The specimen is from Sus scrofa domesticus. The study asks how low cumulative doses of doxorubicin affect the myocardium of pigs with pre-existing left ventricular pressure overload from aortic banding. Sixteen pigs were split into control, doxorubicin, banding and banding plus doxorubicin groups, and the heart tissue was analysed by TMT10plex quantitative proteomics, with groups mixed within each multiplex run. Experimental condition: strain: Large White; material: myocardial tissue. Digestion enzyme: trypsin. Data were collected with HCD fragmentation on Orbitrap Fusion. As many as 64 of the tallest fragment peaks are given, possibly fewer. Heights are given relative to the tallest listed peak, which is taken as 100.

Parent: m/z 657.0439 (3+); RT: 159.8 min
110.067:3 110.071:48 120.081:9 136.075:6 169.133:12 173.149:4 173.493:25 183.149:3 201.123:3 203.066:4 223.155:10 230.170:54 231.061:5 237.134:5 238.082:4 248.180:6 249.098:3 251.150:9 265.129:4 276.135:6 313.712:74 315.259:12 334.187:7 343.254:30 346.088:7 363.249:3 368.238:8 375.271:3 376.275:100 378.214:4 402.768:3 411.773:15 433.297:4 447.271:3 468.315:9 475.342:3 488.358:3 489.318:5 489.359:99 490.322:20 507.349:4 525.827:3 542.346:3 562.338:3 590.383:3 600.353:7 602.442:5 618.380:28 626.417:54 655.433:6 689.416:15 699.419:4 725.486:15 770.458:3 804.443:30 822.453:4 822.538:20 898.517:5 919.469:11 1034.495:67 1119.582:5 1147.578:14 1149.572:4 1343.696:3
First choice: [TMT6plex]-IFQADN[Deamidated]DLPVHLK[TMT6plex]
Match confidence: near certain, 99%
Mods: a TMT 6/10/11-plex tag on the N-terminus, deamidation on N6 and a TMT 6/10/11-plex tag on K13; Molecular formula: C85[13C]8H147N19[15N]2O25; Calculated monoisotopic mass: 1968.1086 Da; Precursor error: +0.6 ppm; Intensity explained: 84%; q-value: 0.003; Order taken from the database: none
Assigned peaks:
- y1, 376.275
- y2, 489.359
- y3, 626.417
- y3^2, 313.712
- y4, 725.486
- y4^2, 363.249
- y5, 822.538
- y5^2, 411.773
- y6^2, 468.315
- y7^2, 525.827
- b1, 343.254
- b2, 490.322
- b3, 618.380
- b4, 689.416
- b5, 804.443
- b6, 919.469
- b7, 1034.495
- b8, 1147.578
- b10, 1343.696
- a1, 315.259
- a3, 590.383
- a8, 1119.582
- internal DN[Deamidated]-CO, 203.066
- internal HL-CO, 223.155
- internal DN[Deamidated], 231.061
- internal VH, 237.134
- internal HL, 251.150
- internal FQ, 276.135
- internal PVH, 334.187
- internal DN[Deamidated]D, 346.088
- internal LPVH, 447.271
- imm H, 110.071
- imm F, 120.081
- tag ion, 230.170